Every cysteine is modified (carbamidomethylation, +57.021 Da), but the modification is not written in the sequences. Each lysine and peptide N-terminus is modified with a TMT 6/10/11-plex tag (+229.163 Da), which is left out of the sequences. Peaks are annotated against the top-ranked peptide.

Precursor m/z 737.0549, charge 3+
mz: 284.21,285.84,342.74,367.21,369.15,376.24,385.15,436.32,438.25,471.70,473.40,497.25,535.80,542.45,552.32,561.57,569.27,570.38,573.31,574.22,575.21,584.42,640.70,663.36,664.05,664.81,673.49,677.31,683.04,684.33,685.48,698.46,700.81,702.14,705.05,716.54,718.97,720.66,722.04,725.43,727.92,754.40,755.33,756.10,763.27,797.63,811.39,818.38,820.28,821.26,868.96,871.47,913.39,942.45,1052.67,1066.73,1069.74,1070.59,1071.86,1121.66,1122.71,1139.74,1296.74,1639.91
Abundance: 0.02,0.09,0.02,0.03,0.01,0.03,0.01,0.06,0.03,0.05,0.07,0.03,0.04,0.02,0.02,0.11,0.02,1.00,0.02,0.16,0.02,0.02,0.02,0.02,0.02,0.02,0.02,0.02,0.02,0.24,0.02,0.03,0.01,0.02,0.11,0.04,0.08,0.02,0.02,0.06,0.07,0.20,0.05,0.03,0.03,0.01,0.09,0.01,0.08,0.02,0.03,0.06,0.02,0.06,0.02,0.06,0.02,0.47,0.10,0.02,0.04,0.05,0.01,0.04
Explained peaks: y3²⁺ 285.84, y4²⁺ 342.74, y1 376.24, y2 473.40, b9²⁺ 535.80, y3-H2O 552.32, y9-H2O²⁺ 561.57, y3 570.38, b4 574.22, b4 isotope 575.21, y4 684.33, y4 isotope 685.48, b13-H2O²⁺ 718.97, b13²⁺ 727.92, b14-H2O²⁺ 754.40, b15-H2O²⁺ 811.39, b15²⁺ 820.28, b16²⁺ 868.96, b7 871.47, b8 942.45, b9 1070.59, y9-H2O 1121.66, y9-NH3 1122.71, y9 1139.74, b11 1296.74, b15 1639.91
Plausible peptides:
1) DASAPAEAQPEGTANPPK [0.99]
Modifications: only the fixed ones
Elemental formula: C89[13C]8H155N23[15N]2O33
Calculated monoisotopic mass: 2208.1428 Da
Precursor error: +0.0 ppm
Matched intensity: 73%
Protein match: Chs5-Arf1p-binding protein BUD7/BCH1 (PAPYR_5687, A0ABQ8UGX9)
Location: 826-843
Residues whose order the peaks leave open: D1-A4, P5-E7, P10-E11, G12-T13

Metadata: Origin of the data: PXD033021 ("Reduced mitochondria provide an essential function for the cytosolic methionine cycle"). The origin of the sample is Paratrimastix pyriformis. Conditions of this sample: material: cells; tmt channels: differential centrifugation subcellular fractions (LOPIT). Protein digestion was performed with trypsin. The peptide ions were fragmented by CID; the mass spectrometer was Orbitrap Fusion. Expect fragment mass errors of up to 0.5 m/z.